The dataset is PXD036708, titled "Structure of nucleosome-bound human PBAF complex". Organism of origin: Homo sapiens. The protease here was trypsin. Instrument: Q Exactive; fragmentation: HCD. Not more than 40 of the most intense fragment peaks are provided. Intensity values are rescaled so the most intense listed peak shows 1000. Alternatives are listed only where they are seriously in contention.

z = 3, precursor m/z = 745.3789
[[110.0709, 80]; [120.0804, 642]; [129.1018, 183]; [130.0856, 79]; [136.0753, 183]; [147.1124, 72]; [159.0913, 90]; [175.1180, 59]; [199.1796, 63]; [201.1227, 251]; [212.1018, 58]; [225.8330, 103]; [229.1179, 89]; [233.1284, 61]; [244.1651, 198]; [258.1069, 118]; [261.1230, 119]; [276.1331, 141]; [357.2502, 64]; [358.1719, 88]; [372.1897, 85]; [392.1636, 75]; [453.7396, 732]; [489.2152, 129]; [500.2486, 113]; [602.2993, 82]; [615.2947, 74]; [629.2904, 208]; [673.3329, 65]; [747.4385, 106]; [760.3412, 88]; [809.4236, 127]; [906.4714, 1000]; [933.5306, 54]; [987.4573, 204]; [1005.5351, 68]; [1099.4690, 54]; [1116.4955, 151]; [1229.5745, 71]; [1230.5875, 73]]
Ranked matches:
1) [Glu->pyro-Glu]-ELFQEMNIELVPPYMIASK 0.55
Peak annotations: 147.1124: y1, 809.4236: y7, 906.4714: y8, 453.7396: y8 2+, 1005.5351: y9, 372.1897: b3, 500.2486: b4, 629.2904: b5, 987.4573: b8, 1116.4955: b9, 1229.5745: b10, 129.1018: y1-H2O, 130.0856: y1-NH3, 201.1227: y4-NH3 2+, 1099.4690: b9-NH3, 233.1284: internal PY-CO, 258.1069: internal QE, 261.1230: internal PY, 276.1331: internal FQ, 358.1719: internal PPY, 392.1636: internal PYM, 489.2152: internal PPYM, 602.2993: internal PPYMI, 673.3329: internal PPYMIA, 120.0804: imm. F, 136.0753: imm. Y, 1230.5875: b10 13C